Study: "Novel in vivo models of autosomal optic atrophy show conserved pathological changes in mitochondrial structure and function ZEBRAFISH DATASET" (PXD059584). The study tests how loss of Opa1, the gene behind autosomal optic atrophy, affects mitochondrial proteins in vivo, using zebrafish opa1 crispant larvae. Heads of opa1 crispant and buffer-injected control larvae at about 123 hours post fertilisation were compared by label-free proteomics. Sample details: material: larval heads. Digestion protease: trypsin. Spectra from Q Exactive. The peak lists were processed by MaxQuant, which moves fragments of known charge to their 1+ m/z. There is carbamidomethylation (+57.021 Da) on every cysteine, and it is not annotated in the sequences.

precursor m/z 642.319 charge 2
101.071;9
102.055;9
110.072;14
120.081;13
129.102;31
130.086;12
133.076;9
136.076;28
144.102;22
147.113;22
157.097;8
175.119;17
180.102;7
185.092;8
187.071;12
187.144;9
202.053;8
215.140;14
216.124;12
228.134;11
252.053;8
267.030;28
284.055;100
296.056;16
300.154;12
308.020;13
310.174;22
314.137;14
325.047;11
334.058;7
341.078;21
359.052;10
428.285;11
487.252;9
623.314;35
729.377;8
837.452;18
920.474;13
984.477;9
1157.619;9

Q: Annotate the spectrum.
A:
* 147.113 = y1 +K
* 310.174 = y2 +Y
* 623.314 = y5 +GQQ
* 837.452 = y7 +TI
* 984.477 = y8 +M(+15.99)
* 187.071 = b2 +DA
* 300.154 = b3 +I
* 129.102 = y1-H2O
* 130.086 = y1-NH3
* 101.071 = imm Q
* 136.076 = imm Y

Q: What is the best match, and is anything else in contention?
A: DAIM(+15.99)TIGQQYK
Assignment confidence: 99%
Also possible: none

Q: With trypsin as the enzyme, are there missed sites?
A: Missed cleavages: none.

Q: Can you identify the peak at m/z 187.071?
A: m/z: 187.071 | Ion: b2 | Description: the first 2 residues (DA), charge 1+

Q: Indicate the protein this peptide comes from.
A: Eukaryotic translation initiation factor 4E family member 1c isoform X1 (eif4e1c, A0AC58H109), residues 221 to 231.